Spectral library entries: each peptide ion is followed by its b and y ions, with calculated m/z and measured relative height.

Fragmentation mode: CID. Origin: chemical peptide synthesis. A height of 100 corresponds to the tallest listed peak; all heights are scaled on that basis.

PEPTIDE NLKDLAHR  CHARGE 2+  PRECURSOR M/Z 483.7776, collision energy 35
```
mz[175.119] = 61 [y1],
mz[228.134] = 30 [b2],
mz[236.132] = 1 [b4^2],
mz[248.653] = 1 [y4^2],
mz[306.167] = 1 [y5^2],
mz[312.178] = 2 [y2],
mz[328.192] = 6 [b6^2],
mz[356.229] = 10 [b3],
mz[370.214] = 11 [y6^2],
mz[383.215] = 5 [y3],
mz[426.756] = 11 [y7^2],
mz[471.256] = 13 [b4],
mz[496.299] = 5 [y4],
mz[584.340] = 5 [b5],
mz[611.326] = 37 [y5],
mz[655.377] = 2 [b6],
mz[739.421] = 66 [y6],
mz[792.436] = 100 [b7],
mz[852.505] = 1 [y7]
```

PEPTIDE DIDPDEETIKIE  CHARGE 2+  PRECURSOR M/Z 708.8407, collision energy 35
```
mz[229.118] = 12 [b2],
mz[261.145] = 27 [y2],
mz[344.145] = 22 [b3],
mz[389.239] = 62 [y3],
mz[431.232] = 1 [y7^2],
mz[441.198] = 1 [b4],
mz[488.745] = 1 [y8^2],
mz[502.324] = 9 [y4],
mz[537.272] = 73 [y9^2],
mz[556.225] = 3 [b5],
mz[578.772] = 12 [b10^2],
mz[594.785] = 76 [y10^2],
mz[603.371] = 19 [y5],
mz[635.314] = 48 [b11^2],
mz[651.327] = 3 [y11^2],
mz[685.268] = 13 [b6],
mz[732.414] = 13 [y6],
mz[814.310] = 18 [b7],
mz[861.456] = 7 [y7],
mz[915.358] = 16 [b8],
mz[976.483] = 4 [y8],
mz[1028.442] = 100 [b9],
mz[1073.536] = 85 [y9],
mz[1156.537] = 47 [b10],
mz[1188.563] = 57 [y10],
mz[1269.621] = 23 [b11]
```

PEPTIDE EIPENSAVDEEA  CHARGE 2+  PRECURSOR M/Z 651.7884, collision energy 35
```
mz[219.098] = 5 [y2],
mz[243.134] = 4 [b2],
mz[340.187] = 1 [b3],
mz[348.140] = 3 [y3],
mz[463.167] = 48 [y4],
mz[469.229] = 9 [b4],
mz[562.235] = 33 [y5],
mz[583.272] = 15 [b5],
mz[633.273] = 100 [y6],
mz[670.304] = 11 [b6],
mz[720.305] = 10 [y7],
mz[741.341] = 21 [b7],
mz[834.348] = 10 [y8],
mz[840.410] = 95 [b8],
mz[955.437] = 11 [b9],
mz[963.390] = 1 [y9],
mz[1060.443] = 6 [y10],
mz[1084.479] = 25 [b10],
mz[1173.527] = 1 [y11],
mz[1213.522] = 3 [b11]
```